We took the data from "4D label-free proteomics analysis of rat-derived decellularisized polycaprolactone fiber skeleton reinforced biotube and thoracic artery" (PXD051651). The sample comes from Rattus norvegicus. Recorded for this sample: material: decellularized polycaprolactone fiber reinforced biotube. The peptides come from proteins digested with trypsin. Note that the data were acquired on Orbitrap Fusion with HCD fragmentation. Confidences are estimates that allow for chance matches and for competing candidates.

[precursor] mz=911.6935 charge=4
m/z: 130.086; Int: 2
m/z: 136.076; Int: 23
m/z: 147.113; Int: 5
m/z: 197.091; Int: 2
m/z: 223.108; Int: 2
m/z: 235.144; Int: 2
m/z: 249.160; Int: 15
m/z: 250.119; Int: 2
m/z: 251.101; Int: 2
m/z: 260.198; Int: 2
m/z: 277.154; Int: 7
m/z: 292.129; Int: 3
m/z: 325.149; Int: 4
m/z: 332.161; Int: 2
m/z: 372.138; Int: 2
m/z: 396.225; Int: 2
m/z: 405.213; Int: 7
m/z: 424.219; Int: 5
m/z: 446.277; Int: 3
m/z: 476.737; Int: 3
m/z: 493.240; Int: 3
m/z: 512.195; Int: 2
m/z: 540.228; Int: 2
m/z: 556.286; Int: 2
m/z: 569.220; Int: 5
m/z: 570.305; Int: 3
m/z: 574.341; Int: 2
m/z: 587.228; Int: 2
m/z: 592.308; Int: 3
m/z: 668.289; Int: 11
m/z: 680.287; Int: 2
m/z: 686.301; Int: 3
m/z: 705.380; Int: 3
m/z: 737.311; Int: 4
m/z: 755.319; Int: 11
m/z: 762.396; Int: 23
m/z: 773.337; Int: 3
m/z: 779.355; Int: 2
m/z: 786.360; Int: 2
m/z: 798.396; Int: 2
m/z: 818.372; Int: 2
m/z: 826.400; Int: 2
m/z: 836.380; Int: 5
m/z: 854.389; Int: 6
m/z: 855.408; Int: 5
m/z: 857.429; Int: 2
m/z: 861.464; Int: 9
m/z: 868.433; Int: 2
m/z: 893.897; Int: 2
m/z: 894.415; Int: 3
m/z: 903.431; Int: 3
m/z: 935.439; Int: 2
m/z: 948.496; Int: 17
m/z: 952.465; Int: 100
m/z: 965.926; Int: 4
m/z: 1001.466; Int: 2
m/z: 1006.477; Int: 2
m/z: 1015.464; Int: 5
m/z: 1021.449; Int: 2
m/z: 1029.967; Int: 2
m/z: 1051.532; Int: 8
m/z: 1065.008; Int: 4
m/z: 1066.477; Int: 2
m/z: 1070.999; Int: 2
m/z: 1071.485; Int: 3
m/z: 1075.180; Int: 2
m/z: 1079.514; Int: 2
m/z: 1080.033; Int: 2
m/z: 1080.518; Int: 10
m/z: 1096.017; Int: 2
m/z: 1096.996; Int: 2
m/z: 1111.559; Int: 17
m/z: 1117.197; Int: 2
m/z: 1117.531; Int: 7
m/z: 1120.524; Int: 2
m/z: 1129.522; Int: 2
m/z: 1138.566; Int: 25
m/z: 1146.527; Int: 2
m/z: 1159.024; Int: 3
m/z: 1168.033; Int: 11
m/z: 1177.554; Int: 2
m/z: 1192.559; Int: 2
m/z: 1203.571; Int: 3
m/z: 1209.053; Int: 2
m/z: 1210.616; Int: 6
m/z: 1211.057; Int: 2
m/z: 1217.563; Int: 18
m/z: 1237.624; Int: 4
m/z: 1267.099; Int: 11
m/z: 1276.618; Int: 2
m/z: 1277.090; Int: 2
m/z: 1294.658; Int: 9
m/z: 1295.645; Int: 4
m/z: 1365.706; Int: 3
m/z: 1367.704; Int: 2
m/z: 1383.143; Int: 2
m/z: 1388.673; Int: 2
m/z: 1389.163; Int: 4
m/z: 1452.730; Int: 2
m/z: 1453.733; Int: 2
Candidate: IYQPQTHPQPAPYGHC[Carbamidomethyl]VTDSGVVYSVGMQWLK
Match probability: 0.99
Modified residues: carbamidomethylation on C16
Monoisotopic mass: 3642.7388 Da
Intensity explained: 39%
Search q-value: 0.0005
Organism: Rattus norvegicus
Neutral mass: 3642.745 Da
Termini: one end was not made by the enzyme
Peak labels: 130.086 (y1-NH3); 136.076 (Imm-Y); 147.113 (y1); 249.160 (a2); 260.198 (y2); 277.154 (b2); 332.161 (APY internal); 405.213 (b3); 446.277 (y3); 556.286 (y9(2+)); 574.341 (y4); 705.380 (y5); 762.396 (y6); 861.464 (y7); 868.433 (b7); 948.496 (y8); 1029.967 (b18-NH3(2+)); 1080.518 (y29(3+)); 1096.017 (b19(2+)); 1111.559 (y9); 1159.024 (b21-H2O(2+)); 1168.033 (b21(2+)); 1177.554 (y31(3+)); 1209.053 (b22-NH3(2+)); 1210.616 (y10); 1217.563 (b22(2+)); 1267.099 (b23(2+)); 1383.143 (b25-H2O(2+)); 1388.673 (y25(2+)); 1389.163 (y25(2+)+i)